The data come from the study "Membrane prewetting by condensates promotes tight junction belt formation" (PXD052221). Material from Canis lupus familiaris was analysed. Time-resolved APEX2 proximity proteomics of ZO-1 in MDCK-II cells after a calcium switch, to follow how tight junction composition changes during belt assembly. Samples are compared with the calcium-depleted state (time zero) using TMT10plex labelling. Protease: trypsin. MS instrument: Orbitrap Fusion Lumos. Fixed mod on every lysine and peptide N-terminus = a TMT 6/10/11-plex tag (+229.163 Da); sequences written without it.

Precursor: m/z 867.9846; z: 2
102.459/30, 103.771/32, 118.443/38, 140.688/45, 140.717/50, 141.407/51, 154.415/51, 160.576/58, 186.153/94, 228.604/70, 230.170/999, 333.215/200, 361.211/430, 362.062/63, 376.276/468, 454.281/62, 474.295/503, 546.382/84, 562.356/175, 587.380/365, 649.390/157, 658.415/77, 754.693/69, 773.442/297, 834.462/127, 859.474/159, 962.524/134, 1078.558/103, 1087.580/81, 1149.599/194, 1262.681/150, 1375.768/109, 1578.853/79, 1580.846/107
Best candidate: MLLADQGQSWK
Probability: 99%
PTMs: only the fixed ones; Monoisotopic mass: 1733.9540 Da; Precursor mass error: +0.4 ppm; Explained intensity: 72%; Residues the ladder does not order: G7-Q8
Assigned peaks: 230.170 -> intact tag | 333.215 -> a1+ | 361.211 -> b1+ | 376.276 -> y1+ | 474.295 -> b2+ | 562.356 -> y2+ | 587.380 -> b3+ | 649.390 -> y3+ | 658.415 -> b4+ | 773.442 -> b5+ | 834.462 -> y5+ | 859.474 -> parent-NH3++ | 962.524 -> y6+